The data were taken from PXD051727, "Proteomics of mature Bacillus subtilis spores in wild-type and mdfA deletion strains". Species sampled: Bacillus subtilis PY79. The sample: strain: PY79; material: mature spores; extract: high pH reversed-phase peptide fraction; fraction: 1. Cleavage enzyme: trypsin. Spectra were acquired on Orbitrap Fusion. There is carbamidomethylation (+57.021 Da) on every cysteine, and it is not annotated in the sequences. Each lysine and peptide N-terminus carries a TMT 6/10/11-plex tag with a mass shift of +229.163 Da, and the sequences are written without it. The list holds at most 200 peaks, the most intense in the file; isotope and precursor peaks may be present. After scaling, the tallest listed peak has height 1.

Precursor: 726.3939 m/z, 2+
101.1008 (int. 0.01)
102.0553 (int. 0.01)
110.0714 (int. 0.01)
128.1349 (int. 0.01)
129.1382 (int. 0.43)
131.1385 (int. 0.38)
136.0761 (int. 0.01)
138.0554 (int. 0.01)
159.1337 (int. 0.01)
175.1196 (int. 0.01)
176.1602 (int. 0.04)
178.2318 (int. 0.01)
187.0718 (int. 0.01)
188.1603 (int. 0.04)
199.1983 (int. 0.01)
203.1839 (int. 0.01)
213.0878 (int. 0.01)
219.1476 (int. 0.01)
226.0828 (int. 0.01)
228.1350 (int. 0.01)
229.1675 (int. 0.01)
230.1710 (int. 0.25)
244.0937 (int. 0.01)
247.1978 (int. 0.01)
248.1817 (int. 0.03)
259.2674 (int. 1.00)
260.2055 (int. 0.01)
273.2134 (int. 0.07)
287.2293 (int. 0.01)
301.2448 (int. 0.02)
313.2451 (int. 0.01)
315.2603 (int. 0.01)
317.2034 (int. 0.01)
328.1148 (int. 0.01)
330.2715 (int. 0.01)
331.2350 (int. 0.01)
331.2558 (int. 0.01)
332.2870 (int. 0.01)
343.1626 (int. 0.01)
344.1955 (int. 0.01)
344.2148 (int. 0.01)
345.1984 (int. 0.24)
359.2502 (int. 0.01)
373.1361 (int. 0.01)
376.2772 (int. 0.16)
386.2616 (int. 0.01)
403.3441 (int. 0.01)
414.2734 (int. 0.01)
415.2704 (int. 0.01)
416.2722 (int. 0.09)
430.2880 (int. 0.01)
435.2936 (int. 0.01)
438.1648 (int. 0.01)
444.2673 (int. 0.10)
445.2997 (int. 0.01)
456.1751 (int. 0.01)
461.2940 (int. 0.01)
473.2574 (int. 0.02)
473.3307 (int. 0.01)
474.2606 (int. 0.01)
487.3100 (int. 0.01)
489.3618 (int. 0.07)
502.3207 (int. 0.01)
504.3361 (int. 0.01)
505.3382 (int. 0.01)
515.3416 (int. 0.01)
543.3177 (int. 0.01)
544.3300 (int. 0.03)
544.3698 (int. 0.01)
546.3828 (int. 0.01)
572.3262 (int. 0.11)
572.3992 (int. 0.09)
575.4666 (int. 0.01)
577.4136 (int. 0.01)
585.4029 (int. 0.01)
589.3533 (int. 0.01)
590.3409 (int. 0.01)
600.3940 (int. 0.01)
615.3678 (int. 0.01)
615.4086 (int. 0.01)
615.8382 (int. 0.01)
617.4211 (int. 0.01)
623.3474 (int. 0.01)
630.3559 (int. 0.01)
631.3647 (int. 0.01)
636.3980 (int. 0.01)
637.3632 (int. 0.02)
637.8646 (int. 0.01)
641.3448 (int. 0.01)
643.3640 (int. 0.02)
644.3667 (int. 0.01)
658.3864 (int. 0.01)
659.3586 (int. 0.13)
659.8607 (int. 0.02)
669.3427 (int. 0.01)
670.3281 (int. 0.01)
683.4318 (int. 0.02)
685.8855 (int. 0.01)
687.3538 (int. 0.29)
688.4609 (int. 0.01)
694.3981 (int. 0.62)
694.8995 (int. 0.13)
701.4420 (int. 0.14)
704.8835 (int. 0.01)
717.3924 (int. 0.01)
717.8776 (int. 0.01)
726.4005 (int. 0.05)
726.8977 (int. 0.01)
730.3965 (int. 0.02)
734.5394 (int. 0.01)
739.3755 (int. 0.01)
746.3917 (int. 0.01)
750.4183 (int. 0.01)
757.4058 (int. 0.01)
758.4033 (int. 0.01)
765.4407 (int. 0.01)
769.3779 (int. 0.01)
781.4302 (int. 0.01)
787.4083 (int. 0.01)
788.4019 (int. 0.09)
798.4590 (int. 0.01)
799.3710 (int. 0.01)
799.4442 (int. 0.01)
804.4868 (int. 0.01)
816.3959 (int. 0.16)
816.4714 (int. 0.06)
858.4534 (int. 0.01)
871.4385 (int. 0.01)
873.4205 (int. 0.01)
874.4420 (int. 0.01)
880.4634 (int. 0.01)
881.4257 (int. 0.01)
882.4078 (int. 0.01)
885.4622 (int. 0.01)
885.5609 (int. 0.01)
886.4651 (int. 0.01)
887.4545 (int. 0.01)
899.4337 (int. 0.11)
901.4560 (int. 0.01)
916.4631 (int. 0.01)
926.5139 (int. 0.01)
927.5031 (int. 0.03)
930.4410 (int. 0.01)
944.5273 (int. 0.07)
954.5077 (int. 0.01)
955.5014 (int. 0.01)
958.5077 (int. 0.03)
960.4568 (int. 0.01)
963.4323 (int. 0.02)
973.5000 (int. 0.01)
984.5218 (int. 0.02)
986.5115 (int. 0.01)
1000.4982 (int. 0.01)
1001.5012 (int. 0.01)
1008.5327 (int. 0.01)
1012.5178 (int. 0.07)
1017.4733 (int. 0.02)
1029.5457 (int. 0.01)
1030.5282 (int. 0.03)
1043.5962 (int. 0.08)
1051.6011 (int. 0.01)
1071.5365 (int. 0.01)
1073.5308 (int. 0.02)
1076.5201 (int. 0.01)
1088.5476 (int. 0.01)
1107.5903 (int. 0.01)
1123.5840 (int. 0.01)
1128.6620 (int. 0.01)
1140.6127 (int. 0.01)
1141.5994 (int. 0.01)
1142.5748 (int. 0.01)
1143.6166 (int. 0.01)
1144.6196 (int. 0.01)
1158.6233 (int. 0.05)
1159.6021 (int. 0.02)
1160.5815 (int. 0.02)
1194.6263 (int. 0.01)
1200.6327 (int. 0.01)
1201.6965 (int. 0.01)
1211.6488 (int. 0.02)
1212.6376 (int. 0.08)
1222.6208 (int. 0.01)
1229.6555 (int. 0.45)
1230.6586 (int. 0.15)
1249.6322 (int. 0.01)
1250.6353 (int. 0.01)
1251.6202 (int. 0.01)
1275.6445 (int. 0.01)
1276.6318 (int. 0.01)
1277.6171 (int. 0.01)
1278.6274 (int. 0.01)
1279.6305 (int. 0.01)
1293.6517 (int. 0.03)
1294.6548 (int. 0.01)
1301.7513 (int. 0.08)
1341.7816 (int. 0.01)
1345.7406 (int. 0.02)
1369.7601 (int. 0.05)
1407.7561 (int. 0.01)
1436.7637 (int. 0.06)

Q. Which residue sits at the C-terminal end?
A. Lysine, written K.

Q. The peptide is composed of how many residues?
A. Its length is 8 residues.

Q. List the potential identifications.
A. DVQDEM[+15.9949]LK [almost certain]

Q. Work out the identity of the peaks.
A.
694.3981  p-CH4SO++
129.1382  reporter ion
131.1385  reporter ion
687.3538  b4
230.1710  tag ion
345.1984  b1
376.2772  y1
816.3959  b5
701.4420  y4-CH4SO
694.8995  p-CH4SO++ M+1
659.3586  a4
572.3262  b3
899.4337  b6-CH4SO
444.2673  b2
572.3992  y3-CH4SO
416.2722  a2
788.4019  a5
1043.5962  y7-CH4SO
489.3618  y2
944.5273  y6-CH4SO
1012.5178  b7-CH4SO
816.4714  y5-CH4SO
726.4005  p++
544.3300  a3
963.4323  b6
317.2034  a1
717.3924  p-H2O++
128.1349  reporter ion
765.4407  y4
726.8977  p++ M+1
880.4634  y5
636.3980  y3
717.8776  p-NH3++
1008.5327  y6
343.1626  internal VQD
359.2502  y1-NH3
670.3281  b4-NH3
102.0553  Imm-E
799.3710  b5-NH3
669.3427  b4-H2O
1107.5903  y7
373.1361  internal QDE
1076.5201  b7

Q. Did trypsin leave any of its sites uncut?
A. Missed sites: 0.

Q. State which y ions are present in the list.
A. y1, y2, y3, y4, y5, y6 and y7.